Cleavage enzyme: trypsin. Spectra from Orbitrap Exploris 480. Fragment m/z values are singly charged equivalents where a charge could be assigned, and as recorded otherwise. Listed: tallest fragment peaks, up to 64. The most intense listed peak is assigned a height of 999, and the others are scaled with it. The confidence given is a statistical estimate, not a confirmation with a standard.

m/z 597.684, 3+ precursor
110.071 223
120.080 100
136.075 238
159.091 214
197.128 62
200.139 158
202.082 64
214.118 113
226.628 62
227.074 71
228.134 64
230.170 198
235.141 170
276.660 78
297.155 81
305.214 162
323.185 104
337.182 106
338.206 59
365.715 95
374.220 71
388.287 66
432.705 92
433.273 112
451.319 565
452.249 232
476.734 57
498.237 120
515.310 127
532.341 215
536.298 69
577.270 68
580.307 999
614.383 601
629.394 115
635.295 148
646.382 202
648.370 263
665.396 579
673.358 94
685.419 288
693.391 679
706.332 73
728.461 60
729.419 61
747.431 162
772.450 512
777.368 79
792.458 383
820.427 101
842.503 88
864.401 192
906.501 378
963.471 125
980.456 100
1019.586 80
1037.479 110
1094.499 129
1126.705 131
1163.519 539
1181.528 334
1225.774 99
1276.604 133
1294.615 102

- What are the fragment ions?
  y1+ +K[+304.2071] = 451.319, y2+ +Y = 614.383, y3+ +A = 685.419, y4+ +S = 772.450, b1+ +[+304.2071]-M[+15.9949] = 452.249, b2+ +Q = 580.307, b3+ +I = 693.391, b4+ +V = 792.458, b5+ +N = 906.501, b6+ +I = 1019.586, b3-CH4SO+ = 629.394, b4-CH4SO+ = 728.461, b5-CH4SO+ = 842.503, a3+ = 665.396, int NI-CO = 200.139, int VN = 214.118, int NI = 228.134, immonium Y = 136.075, tag ion = 305.214

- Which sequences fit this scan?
  [+304.2071]-M[+15.9949]QIVNISAYK[+304.2071]
Posterior probability: 99%

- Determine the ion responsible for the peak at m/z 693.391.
  m/z 693.391 corresponds to b3+, i.e. the first 3 residues (MQI), charge 1+.